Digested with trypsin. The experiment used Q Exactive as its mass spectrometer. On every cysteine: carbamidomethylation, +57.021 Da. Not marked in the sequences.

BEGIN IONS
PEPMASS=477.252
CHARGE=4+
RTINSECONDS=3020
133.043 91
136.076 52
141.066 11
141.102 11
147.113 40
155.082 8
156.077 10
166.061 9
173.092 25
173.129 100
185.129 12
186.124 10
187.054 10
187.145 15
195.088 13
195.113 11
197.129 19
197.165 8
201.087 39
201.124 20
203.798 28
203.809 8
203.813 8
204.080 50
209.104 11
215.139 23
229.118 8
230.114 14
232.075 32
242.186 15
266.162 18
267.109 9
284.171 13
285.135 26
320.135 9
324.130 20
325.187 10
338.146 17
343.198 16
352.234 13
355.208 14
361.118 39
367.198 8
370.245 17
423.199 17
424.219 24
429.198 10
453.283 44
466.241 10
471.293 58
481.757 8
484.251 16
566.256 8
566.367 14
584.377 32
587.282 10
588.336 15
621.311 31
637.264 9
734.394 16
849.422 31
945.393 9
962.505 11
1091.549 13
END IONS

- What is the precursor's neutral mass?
  1904.979 Da, which is the difference m/z − 1.00728 multiplied by 4.

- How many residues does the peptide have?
  A total of 16 residues.

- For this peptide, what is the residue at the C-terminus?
  K, that is, lysine.

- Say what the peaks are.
  133.04 -> imm. C(cam); 147.11 -> y1; 242.19 -> b2; 266.16 -> y2-18; 284.17 -> y2; 320.14 -> int HEA-18; 325.19 -> int LQT-18; 338.15 -> int HEA; 343.20 -> int LQT; 352.23 -> b3-18; 355.21 -> y3; 361.12 -> int CAE; 370.25 -> b3; 429.20 -> int AEID; 453.28 -> b4-18; 466.24 -> y4-18; 471.29 -> b4; 481.76 -> y8^2; 484.25 -> y4; 566.37 -> b5-18; 584.38 -> b5; 621.31 -> y5; 734.39 -> y6; 849.42 -> y7; 962.51 -> y8; 1091.55 -> y9

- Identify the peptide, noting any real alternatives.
    KLQTLCAEIDIHEAHK - very high

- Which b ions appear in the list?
  b2, b3, b4 and b5.

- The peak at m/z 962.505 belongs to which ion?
  The peak at m/z 962.505 comes from y8, that is, the last 8 residues (IDIHEAHK), charge 1+.

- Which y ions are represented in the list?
  y1, y2, y3, y4, y5, y6, y7, y8 and y9.